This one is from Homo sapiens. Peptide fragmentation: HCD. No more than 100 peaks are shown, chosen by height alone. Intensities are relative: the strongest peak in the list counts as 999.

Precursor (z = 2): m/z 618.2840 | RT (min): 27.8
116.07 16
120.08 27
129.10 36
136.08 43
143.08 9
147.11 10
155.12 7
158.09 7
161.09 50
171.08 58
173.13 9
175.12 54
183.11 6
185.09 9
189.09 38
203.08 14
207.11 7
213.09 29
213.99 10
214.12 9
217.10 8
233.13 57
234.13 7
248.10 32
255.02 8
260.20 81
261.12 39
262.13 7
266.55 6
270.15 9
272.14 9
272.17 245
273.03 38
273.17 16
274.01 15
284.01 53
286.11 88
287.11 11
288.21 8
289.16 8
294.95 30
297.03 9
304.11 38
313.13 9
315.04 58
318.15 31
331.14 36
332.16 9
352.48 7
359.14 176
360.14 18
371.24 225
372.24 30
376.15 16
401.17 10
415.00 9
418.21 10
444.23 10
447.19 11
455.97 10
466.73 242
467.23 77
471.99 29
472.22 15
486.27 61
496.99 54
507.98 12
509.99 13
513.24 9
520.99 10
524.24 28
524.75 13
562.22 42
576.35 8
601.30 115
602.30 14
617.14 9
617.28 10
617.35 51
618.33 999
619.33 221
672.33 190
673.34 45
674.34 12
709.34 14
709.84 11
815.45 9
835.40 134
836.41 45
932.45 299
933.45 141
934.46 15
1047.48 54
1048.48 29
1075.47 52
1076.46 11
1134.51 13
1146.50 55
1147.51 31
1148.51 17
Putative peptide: TSDPYADDPVR
P(correct): 99%
Modified residues: none
Error: +5.5 ppm
Matched intensity: 47%
Cleavages seen: 9 of 10
From protein: Sulfite oxidase, mitochondrial (SUOX, P51687)
Protein's organism: Homo sapiens
Precursor neutral mass: 1234.553 Da
Order taken from the database: P9-V10
Fragment annotation:
y1	175.12
y3	371.24
y4	486.27
y5	601.30
y6	672.33
y7	835.40
y7++	418.21
y8	932.45
y8++	466.73
y9	1047.48
y9++	524.24
y10	1134.51
b2	189.09
b3	304.11
b4	401.17
y1-NH3	158.09
b2-H2O	171.08
b3-H2O	286.11
a2	161.09
int. DP-CO	185.09
int. DP	213.09
int. PY-CO	233.13
int. PY	261.12
int. PYA	332.16
int. DPY	376.15
int. DPYA	447.19
int. PYADD	562.22
imm Y	136.08
int. PY-CO isotope	234.13
int. PY isotope	262.13
b3-H2O isotope	287.11
y3 isotope	372.24
y8++ isotope	467.23
y9++ isotope	524.75
y5 isotope	602.30
y6 isotope	673.34
y6 2nd isotope	674.34
y7 isotope	836.41
y8 isotope	933.45
y8 2nd isotope	934.46
y9 isotope	1048.48